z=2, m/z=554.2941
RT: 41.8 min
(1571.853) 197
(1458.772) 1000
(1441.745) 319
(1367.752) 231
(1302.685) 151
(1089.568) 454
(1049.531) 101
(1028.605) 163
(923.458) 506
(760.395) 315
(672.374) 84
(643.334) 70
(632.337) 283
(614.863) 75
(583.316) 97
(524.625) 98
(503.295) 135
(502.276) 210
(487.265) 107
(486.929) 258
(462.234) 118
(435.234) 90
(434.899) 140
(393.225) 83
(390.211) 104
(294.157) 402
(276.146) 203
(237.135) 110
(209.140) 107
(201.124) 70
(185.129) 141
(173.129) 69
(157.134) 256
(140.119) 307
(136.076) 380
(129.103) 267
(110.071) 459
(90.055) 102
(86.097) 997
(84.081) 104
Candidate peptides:
* AIYQEIRNT, high, 99%
Molecular formula: C48H78N14O16; Theoretical neutral mass: 1106.5720 Da; Precursor error: +1.5 ppm; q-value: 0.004; Protein: Transcription elongation factor A protein 1 (TCEA1, P23193); Residues: 175-183; Observed mass: 1106.574 Da; Stretches of unproven order: A1-I2, R7-T9
Matched peaks:
m/z 86.097: L/I immonium
m/z 136.076: Y immonium
m/z 157.134: a2
m/z 185.129: b2
m/z 390.211: y3
m/z 462.234: y7^2
m/z 503.295: y4
m/z 632.337: y5
m/z 760.395: y6
m/z 923.458: y7

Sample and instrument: Source organism: Homo sapiens. Enzyme field: none; sample not digested. The peptides were measured on Orbitrap Fusion.